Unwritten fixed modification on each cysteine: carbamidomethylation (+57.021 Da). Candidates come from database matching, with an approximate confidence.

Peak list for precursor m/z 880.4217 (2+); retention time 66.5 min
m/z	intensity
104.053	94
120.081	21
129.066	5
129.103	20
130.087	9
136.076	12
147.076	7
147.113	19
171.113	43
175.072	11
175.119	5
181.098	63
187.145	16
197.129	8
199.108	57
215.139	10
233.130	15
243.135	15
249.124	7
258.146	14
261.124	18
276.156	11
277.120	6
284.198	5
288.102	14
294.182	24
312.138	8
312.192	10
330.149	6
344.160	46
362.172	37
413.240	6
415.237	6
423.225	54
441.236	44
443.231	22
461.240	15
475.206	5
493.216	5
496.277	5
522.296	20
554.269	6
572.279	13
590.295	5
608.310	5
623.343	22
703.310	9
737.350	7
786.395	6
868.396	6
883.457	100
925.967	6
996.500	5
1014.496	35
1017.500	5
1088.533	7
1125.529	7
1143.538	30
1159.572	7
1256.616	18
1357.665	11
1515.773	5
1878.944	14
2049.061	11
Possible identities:
1) SSMPTIEMPYTVFEK (99%)
Modified residues: none; Monoisotopic mass: 1758.8208 Da; Precursor error: +4.5 ppm; Explained intensity: 89%; Backbone bonds with an ion: 12 of 14; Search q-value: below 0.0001; From protein: Tyrosine--tRNA ligase (tyrS, A0A0B7H1I0); Location: 323-337; Neutral mass: 1758.829 Da
Interpreted peaks:
104.053  immonium M
120.081  immonium F
129.103  y1-H2O
130.087  y1-NH3
136.076  immonium Y
147.076  a2
147.113  y1
171.113  internal PT-CO
175.072  b2
181.098  internal PT-H2O
187.145  internal TI-CO
197.129  internal TI-H2O
199.108  internal PT
215.139  internal TI
233.130  internal PY-CO
243.135  internal IE
249.124  internal FE-CO
258.146  y2-H2O
261.124  internal PY
276.156  y2
277.120  internal FE
288.102  b3-H2O
294.182  internal PTI-H2O
312.138  internal MPT-H2O
312.192  internal PTI
330.149  internal MPT
344.160  internal PYT-H2O
362.172  internal PYT
423.225  y3
441.236  internal PTIE
443.231  internal MPTI
461.240  internal PYTV
522.296  y4
572.279  y9++
608.310  internal PYTVF
623.343  y5
737.350  internal PYTVFE
786.395  y6
883.457  y7
996.500  y8-H2O
1014.496  y8
1125.529  y9-H2O
1143.538  y9
1256.616  y10
1357.665  y11

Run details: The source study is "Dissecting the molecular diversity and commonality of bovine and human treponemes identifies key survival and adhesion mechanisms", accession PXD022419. Sample details: material: cell pellet. The protease used was trypsin. Instrument: Q Exactive.